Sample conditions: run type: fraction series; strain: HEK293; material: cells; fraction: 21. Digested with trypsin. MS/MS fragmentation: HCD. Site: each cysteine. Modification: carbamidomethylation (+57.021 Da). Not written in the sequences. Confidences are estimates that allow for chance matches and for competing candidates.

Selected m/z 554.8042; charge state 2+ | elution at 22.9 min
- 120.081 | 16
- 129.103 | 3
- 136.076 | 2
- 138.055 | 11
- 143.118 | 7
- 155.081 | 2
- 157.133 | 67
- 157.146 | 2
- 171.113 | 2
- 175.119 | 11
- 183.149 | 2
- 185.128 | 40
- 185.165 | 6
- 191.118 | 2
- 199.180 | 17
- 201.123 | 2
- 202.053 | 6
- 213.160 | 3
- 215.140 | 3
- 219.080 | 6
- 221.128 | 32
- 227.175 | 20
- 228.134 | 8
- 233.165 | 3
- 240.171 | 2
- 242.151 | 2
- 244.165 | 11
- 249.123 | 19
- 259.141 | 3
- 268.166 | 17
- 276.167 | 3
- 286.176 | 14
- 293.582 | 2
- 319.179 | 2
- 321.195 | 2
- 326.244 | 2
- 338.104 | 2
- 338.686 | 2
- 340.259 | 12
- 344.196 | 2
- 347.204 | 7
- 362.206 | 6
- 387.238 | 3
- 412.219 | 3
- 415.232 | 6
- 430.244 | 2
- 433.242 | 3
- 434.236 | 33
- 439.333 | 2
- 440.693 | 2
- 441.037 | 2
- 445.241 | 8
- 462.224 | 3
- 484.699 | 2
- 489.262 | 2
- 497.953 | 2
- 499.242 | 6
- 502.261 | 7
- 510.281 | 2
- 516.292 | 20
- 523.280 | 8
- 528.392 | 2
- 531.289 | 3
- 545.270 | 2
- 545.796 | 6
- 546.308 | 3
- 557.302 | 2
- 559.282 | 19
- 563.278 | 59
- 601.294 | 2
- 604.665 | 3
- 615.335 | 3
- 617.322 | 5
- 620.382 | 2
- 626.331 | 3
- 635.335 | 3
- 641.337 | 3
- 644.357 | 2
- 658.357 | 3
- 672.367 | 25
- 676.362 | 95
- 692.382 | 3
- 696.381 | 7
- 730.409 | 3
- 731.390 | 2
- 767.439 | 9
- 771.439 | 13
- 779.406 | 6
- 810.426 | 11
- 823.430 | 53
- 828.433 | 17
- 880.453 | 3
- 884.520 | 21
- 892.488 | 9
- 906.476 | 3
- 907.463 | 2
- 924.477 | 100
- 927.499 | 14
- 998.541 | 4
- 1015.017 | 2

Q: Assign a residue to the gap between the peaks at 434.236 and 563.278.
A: Observed difference: 129.042. Matching residue: glutamine (Q) with deamidation. Residue mass: 129.043.

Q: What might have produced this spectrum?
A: {"AITFLQ(+0.98)SATR": "99%"}

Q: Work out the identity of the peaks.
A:
y8 924.48
y6 676.36
a2 157.13
y5 563.28
y7 823.43
b2 185.13
y4 434.24
internal TF-CO 221.13
internal TF 249.12
b3-H2O 268.17
F immonium 120.08
b3 286.18
y1 175.12
y3 347.20
b4-H2O 415.23
parent-H2O²⁺ 545.80
internal ITF 362.21
b4 433.24
y2 276.17
y2-NH3 259.14
y7²⁺ 412.22
internal IT 215.14
y9-H2O²⁺ 510.28
internal ITF-H2O 344.20
y5-H2O 545.27
y6²⁺ 338.69

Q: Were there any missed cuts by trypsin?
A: Zero.

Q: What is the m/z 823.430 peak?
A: Ion y7 is the peak at m/z 823.430: the last 7 residues (FLQSATR), charge 1+.

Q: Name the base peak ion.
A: m/z 924.477 corresponds to y8, i.e. the last 8 residues (TFLQSATR), charge 1+.